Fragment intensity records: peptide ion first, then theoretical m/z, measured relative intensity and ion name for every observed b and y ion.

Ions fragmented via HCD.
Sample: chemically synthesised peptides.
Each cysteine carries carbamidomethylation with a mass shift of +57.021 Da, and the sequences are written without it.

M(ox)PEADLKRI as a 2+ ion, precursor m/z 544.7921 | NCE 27
-----
245.095 : 42 [b2],
288.203 : 27 [y2],
358.227 : 3 [y6 2+],
374.138 : 45 [b3],
416.298 : 18 [y3],
422.748 : 44 [y7 2+],
445.175 : 16 [b4],
471.274 : 86 [y8 2+],
479.245 : 41 [b8 2+],
529.382 : 39 [y4],
560.202 : 20 [b5],
644.409 : 60 [y5],
673.286 : 5 [b6],
715.446 : 100 [y6],
801.381 : 3 [b7],
844.489 : 74 [y7],
941.541 : 60 [y8]
-----

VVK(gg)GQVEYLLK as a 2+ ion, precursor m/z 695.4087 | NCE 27
-----
147.113 : 9 [y1],
199.144 : 13 [b2],
260.197 : 9 [y2],
373.281 : 6 [y3],
441.282 : 30 [b3],
498.303 : 2 [b4],
536.344 : 7 [y4],
565.814 : 1 [b9 2+],
596.340 : 100 [y9 2+],
626.362 : 3 [b5],
645.874 : 34 [y10 2+],
665.387 : 8 [y5],
725.430 : 3 [b6],
764.455 : 10 [y6],
854.473 : 2 [b7],
892.514 : 7 [y7],
949.535 : 79 [y8],
1017.536 : 4 [b8],
1130.620 : 5 [b9],
1191.673 : 32 [y9],
1243.704 : 3 [b10]
-----

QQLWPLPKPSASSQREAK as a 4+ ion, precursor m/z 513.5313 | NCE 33
-----
147.113 : 20 [y1],
218.150 : 13 [y2],
240.133 : 6 [y6 3+],
257.124 : 3 [b2],
354.184 : 4 [y10 3+],
370.208 : 5 [b3],
403.212 : 2 [y7 2+],
429.233 : 10 [y12 3+],
438.730 : 2 [y8 2+],
466.928 : 8 [y13 3+],
482.246 : 6 [y9 2+],
496.290 : 10 [b8 2+],
499.279 : 40 [y14 3+],
503.294 : 2 [y4],
530.773 : 100 [y10 2+],
561.306 : 15 [y15 3+],
594.820 : 16 [y11 2+],
631.352 : 5 [y5],
635.671 : 4 [b17 3+],
643.347 : 99 [y12 2+],
653.341 : 2 [b5],
667.367 : 11 [b12 2+],
699.889 : 11 [y13 2+],
718.384 : 10 [y6],
748.415 : 60 [y14 2+],
805.416 : 7 [y7],
841.455 : 2 [y15 2+],
876.453 : 6 [y8],
963.485 : 6 [y9],
1060.538 : 44 [y10],
1188.633 : 3 [y11]
-----

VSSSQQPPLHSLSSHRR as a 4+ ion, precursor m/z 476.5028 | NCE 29
-----
175.119 : 3 [y1],
187.108 : 8 [b2],
397.223 : 1 [y10 3+],
421.733 : 2 [y7 2+],
429.574 : 13 [y11 3+],
490.263 : 3 [y8 2+],
543.957 : 2 [y14 3+],
546.805 : 1 [y9 2+],
572.968 : 2 [y15 3+],
595.331 : 13 [y10 2+],
601.978 : 1 [y16 3+],
643.857 : 100 [y11 2+],
707.887 : 19 [y12 2+],
771.916 : 5 [y13 2+],
815.432 : 5 [y14 2+]
-----

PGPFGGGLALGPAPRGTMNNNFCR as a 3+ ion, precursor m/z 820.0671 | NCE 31
-----
155.081 : 20 [b2],
175.119 : 11 [y1],
252.134 : 3 [b3],
399.203 : 2 [b4],
456.224 : 2 [b5],
482.218 : 2 [y3],
513.246 : 2 [b6],
683.351 : 2 [b8],
683.809 : 3 [y11 2+],
754.388 : 3 [b9],
767.854 : 8 [y13 2+],
796.364 : 28 [y14 2+],
852.906 : 22 [y15 2+],
867.472 : 4 [b10],
888.425 : 30 [y16 2+],
944.967 : 10 [y17 2+],
973.478 : 16 [y18 2+],
1001.989 : 34 [y19 2+],
1030.499 : 100 [y20 2+],
1104.033 : 43 [y21 2+],
1113.456 : 3 [y9],
1152.560 : 11 [y22 2+],
1181.071 : 26 [y23 2+]
-----

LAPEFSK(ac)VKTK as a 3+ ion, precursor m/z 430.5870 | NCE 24
-----
185.128 : 17 [b2],
248.160 : 4 [y2],
376.255 : 2 [y3],
440.269 : 11 [y7 2+],
475.324 : 1 [y4],
504.790 : 10 [y8 2+],
553.316 : 100 [y9 2+],
588.835 : 11 [y10 2+],
732.461 : 4 [y6],
879.530 : 11 [y7],
1008.572 : 4 [y8]
-----

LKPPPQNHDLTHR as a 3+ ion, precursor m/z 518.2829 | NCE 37
-----
175.119 : 38 [y1],
242.186 : 10 [b2],
312.178 : 4 [y2],
389.701 : 5 [y6 2+],
413.226 : 7 [y3],
446.723 : 5 [y7 2+],
510.752 : 5 [y8 2+],
526.310 : 23 [y4],
559.279 : 52 [y9 2+],
607.805 : 100 [y10 2+],
641.337 : 12 [y5],
656.331 : 28 [y11 2+],
778.395 : 8 [y6],
892.438 : 11 [y7],
1020.497 : 4 [y8],
1117.550 : 27 [y9],
1214.603 : 6 [y10]
-----

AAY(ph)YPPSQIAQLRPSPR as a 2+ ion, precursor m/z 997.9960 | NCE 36
-----
143.081 : 2 [b2],
175.119 : 9 [y1],
272.172 : 8 [y2],
386.111 : 34 [b3],
456.257 : 20 [y4],
549.174 : 5 [b4],
583.344 : 3 [y10 2+],
612.358 : 2 [y5],
675.386 : 15 [y12 2+],
723.912 : 100 [y13 2+],
725.442 : 3 [y6],
805.444 : 18 [y14 2+],
853.500 : 3 [y7],
924.537 : 7 [y8],
926.959 : 2 [y15 2+],
1037.621 : 3 [y9],
1252.712 : 2 [y11],
1349.765 : 7 [y12],
1446.818 : 6 [y13]
-----

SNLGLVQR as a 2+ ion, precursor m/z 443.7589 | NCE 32
-----
175.119 : 14 [y1],
202.082 : 73 [b2],
303.178 : 12 [y2],
315.166 : 4 [b3],
372.188 : 2 [b4],
402.246 : 36 [y3],
515.330 : 26 [y4],
572.352 : 100 [y5],
685.436 : 42 [y6]
-----

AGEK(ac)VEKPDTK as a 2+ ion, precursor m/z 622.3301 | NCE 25
-----
147.113 : 9 [y1],
248.160 : 100 [y2],
258.108 : 2 [b3],
363.187 : 1 [y3],
428.214 : 18 [b4],
460.240 : 27 [y4],
493.779 : 21 [y8 2+],
527.282 : 19 [b5],
558.301 : 16 [y9 2+],
586.812 : 16 [y10 2+],
588.335 : 19 [y5],
656.325 : 18 [b6],
717.378 : 26 [y6],
784.420 : 10 [b7],
816.446 : 19 [y7],
986.552 : 4 [y8],
996.500 : 97 [b9],
1097.547 : 6 [b10]
-----